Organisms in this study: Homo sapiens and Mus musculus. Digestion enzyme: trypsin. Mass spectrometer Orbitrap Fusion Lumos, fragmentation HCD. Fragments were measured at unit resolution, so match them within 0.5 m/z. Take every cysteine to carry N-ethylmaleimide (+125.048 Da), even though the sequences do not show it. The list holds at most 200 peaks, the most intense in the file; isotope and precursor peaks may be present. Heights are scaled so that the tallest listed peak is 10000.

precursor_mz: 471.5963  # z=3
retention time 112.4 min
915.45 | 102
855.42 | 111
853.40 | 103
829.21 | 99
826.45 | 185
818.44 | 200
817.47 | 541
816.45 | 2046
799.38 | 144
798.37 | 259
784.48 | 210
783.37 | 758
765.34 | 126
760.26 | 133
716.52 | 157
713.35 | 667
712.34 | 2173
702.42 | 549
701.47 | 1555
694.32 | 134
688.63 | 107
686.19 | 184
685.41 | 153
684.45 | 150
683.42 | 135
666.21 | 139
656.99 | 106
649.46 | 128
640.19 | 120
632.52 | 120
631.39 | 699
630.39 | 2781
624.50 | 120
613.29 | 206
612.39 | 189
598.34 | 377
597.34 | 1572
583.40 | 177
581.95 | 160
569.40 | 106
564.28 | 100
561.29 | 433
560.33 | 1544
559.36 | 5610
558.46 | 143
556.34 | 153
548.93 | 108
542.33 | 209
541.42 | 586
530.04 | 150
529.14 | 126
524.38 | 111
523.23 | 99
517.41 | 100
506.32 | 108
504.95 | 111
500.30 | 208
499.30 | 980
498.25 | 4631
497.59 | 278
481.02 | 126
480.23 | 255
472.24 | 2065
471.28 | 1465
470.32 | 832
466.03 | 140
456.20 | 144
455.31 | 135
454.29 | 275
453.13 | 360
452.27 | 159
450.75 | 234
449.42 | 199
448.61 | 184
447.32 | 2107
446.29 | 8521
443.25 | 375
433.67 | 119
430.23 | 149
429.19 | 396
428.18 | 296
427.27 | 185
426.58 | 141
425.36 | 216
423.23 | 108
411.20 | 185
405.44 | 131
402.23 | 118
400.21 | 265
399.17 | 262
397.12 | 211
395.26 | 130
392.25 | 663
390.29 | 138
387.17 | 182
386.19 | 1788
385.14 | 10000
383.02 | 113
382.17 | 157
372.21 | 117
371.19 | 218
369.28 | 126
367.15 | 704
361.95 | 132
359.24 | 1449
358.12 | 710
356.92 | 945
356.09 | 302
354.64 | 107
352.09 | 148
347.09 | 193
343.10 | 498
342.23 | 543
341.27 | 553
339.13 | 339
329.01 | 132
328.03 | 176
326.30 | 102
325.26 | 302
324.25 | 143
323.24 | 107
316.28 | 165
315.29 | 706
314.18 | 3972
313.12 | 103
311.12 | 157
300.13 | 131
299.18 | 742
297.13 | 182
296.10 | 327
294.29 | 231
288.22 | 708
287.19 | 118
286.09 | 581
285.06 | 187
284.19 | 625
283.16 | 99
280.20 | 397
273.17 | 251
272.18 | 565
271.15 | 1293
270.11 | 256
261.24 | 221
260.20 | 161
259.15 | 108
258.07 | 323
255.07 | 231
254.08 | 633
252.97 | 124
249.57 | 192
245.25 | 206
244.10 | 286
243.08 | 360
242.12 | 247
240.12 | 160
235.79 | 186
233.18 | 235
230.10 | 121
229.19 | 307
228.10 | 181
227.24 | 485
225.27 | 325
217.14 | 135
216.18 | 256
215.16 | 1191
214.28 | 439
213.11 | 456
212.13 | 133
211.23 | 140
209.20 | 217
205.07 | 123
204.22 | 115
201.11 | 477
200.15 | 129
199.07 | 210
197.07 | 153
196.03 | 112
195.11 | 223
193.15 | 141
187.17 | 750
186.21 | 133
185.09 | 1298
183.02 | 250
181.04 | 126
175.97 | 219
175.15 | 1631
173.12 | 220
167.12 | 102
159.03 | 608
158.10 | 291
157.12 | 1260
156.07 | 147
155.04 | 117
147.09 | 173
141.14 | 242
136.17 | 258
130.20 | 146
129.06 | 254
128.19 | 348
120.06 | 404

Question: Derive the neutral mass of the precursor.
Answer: M = (m/z − 1.00728) × 3 = 1411.767 Da.

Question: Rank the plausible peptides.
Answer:
- [Delta:H(2)C(2)]-TGEAIVDAALSALR - 90%

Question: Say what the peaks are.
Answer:
- 157.12: a2 or y1-H2O
- 175.15: y1
- 185.09: b2
- 271.15: y2-NH3
- 288.22: y2
- 296.10: b3-H2O
- 314.18: b3
- 356.92: b7++
- 359.24: y3
- 367.15: b4-H2O
- 385.14: b4
- 386.19: b4 M+1
- 446.29: y4
- 447.32: y4 M+1
- 480.23: b5-H2O
- 498.25: b5
- 499.30: b5 M+1
- 559.36: y5
- 560.33: y5 M+1
- 597.34: b6
- 598.34: b6 M+1
- 630.39: y6
- 631.39: y6 M+1
- 701.47: y7
- 702.42: y7 M+1
- 712.34: b7
- 713.35: b7 M+1
- 783.37: b8
- 784.48: b8 M+1
- 816.45: y8
- 817.47: y8 M+1

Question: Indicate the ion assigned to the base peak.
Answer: m/z 385.14 is b4: the first 4 residues (TGEA), charge 1+.

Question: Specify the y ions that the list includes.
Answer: y1, y2, y3, y4, y5, y6, y7 and y8.

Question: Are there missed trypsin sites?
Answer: Zero.